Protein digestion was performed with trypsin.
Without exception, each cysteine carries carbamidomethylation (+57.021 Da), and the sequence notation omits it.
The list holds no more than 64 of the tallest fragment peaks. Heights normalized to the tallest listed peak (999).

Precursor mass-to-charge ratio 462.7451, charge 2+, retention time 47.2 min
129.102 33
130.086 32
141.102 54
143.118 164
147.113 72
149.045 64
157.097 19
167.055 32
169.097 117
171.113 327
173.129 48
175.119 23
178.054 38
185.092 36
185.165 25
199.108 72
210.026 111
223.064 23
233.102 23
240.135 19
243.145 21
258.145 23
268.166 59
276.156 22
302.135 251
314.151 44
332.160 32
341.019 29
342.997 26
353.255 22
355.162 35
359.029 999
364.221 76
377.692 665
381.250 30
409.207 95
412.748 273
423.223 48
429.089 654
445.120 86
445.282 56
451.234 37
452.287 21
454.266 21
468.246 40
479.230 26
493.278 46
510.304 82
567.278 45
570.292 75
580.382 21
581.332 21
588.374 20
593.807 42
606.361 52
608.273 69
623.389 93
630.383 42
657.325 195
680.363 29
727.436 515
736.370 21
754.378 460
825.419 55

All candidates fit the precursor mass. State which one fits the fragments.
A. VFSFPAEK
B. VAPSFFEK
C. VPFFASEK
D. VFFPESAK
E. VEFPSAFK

Candidate B: VAPSFFEK.

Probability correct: 0.99
Ions assigned: y(1)-H2O at 129.102, y(1)-NH3 at 130.086, a(2) at 143.118, y(1) at 147.113, b(2) at 171.113, y(2)-H2O at 258.145, b(3) at 268.166, y(2) at 276.156, internal PSF-H2O at 314.151, internal PSF at 332.160, y(6)++ at 377.692, y(3) at 423.223, internal PSFF at 479.230, y(4) at 570.292, internal PSFFE at 608.273, y(5) at 657.325, y(6)-H2O at 736.370, y(6) at 754.378, y(7) at 825.419